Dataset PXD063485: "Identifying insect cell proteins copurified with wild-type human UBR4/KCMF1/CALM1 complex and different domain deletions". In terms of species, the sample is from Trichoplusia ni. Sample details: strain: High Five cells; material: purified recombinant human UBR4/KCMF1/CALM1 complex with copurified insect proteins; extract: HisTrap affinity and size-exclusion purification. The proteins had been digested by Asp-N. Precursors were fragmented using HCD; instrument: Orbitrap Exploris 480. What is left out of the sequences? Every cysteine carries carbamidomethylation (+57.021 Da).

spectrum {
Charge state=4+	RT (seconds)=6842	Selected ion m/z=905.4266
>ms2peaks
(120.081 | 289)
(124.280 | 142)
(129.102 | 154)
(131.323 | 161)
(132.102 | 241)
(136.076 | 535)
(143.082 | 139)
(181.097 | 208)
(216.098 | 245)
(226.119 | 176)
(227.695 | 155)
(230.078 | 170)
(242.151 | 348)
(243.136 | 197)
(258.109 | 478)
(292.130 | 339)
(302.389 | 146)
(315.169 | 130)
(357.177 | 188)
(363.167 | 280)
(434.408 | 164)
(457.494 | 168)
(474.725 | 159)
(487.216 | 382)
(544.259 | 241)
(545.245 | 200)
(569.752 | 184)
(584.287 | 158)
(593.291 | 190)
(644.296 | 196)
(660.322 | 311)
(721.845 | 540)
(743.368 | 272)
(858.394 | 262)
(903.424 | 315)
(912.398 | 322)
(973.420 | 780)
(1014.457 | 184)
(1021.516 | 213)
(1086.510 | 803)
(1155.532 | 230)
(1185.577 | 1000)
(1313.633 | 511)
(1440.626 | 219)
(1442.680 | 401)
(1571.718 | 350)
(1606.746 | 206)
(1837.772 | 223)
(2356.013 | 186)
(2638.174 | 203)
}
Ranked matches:
* DESRGVVDDLVQEYQAAATPDYVHWNPESSQI - 90%
Mods: none; Explained intensity: 65%; Bond coverage: 11 of 31; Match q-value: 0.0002; Protein: Tubulin gamma chain (LOC113497039, A0A7E5VVX2); Position in protein: 425-456; Organism: Trichoplusia ni; Precursor neutral mass: 3617.677 Da; Order taken from the database: D1-V6, Y14-T19, P20-N26, P27-Q31
Labelled peaks:
1185.577 b11
1086.510 b10
973.420 b9
721.845 b13^2+
136.076 imm Y
1313.633 b12
258.109 internal QE
1442.680 b13
487.216 b9^2+
1571.718 y13
242.151 y2-18
292.130 internal YQ
660.322 y6
363.167 internal YQA
743.368 b7
858.394 b8
216.098 internal SQ
132.102 y1
243.136 y2-17
644.296 b6
593.291 b11^2+
357.177 internal VQE
584.287 b11-18^2+
143.082 internal AA
315.169 internal AAAT